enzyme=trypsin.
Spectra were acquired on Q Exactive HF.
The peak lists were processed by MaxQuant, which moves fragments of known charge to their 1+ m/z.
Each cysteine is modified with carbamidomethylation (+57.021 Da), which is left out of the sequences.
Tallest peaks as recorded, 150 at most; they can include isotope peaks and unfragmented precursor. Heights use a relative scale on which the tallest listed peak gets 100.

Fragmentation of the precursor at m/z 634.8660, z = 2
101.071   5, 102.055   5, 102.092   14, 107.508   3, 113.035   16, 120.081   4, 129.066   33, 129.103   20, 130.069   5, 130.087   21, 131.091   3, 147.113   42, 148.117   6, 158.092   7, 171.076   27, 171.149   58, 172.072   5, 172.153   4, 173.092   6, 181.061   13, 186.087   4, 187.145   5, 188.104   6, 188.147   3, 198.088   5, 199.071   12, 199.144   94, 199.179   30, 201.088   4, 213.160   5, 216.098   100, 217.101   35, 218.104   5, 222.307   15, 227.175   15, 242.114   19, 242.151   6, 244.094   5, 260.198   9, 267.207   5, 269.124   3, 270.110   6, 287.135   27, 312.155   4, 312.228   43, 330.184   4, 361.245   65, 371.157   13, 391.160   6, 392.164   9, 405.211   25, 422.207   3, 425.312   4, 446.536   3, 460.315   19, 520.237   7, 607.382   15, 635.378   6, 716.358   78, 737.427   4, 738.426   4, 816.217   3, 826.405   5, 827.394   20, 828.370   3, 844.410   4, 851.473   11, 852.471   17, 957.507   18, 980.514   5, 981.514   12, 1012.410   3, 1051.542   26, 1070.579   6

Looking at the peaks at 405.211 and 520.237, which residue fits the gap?
A gap of 115.026 fits aspartate (D), residue mass 115.027.

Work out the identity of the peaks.
147.11 [y1], 405.21 [y4], 520.24 [y5], 716.36 [y7], 844.41 [y8], 957.51 [y9], 1070.58 [y10], 199.14 [b2], 312.23 [b3], 425.31 [b4], 129.10 [y1-H2O], 130.09 [y1-NH3], 826.41 [y8-H2O], 827.39 [y8-NH3], 171.15 [a2], 312.16 [PVD internal], 101.07 [imm. Q], 131.09 [y1-NH3+i], 148.12 [y1+i], 172.15 [a2+i]

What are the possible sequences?
VVIIQPVDSGNK, 0.99

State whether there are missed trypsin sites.
It has none.

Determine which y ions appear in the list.
y1, y4, y5, y7, y8, y9 and y10.

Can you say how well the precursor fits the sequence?
The mass error is +3.0 ppm, as the calculated m/z is 634.8641.

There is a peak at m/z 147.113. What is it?
The peak at m/z 147.113 is the ion y1, which here means the last residue (K), charge 1+.